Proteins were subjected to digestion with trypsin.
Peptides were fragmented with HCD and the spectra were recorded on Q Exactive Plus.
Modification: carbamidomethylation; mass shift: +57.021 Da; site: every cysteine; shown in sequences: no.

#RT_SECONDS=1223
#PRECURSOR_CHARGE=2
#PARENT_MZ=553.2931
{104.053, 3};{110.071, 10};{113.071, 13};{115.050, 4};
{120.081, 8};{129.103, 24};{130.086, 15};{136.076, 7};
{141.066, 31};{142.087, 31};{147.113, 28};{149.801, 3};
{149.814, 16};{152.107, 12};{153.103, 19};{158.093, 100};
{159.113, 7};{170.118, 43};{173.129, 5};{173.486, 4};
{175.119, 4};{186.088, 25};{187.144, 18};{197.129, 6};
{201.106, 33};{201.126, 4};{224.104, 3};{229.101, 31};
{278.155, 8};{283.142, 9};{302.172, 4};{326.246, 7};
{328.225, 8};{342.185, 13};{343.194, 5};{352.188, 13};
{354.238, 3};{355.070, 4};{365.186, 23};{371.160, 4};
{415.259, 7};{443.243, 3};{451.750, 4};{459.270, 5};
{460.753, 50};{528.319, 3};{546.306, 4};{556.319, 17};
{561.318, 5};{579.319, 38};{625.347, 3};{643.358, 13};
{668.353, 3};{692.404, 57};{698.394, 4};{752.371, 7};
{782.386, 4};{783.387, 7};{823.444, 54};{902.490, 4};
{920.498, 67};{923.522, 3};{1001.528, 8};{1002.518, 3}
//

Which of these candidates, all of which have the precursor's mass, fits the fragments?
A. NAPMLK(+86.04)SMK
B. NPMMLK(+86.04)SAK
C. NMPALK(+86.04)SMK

Choice A, NAPMLK(+86.04)SMK.

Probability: 0.90
What each peak is:
- imm(M), 104.053
- y(1)-H2O, 129.103
- y(1)-NH3, 130.086
- y(1), 147.113
- a(2), 158.093
- b(2), 186.088
- internal-PM-CO, 201.106
- internal-PM, 229.101
- y(2), 278.155
- b(3), 283.142
- internal-K(+86.04)S, 302.172
- internal-LK(+86.04), 328.225
- internal-PML, 342.185
- y(3), 365.186
- internal-LK(+86.04)S, 415.259
- y(7)-H2O++, 451.750
- y(7)++, 460.753
- internal-PMLK(+86.04), 556.319
- y(4), 579.319
- y(5), 692.404
- y(6), 823.444
- y(7)-H2O, 902.490
- y(7), 920.498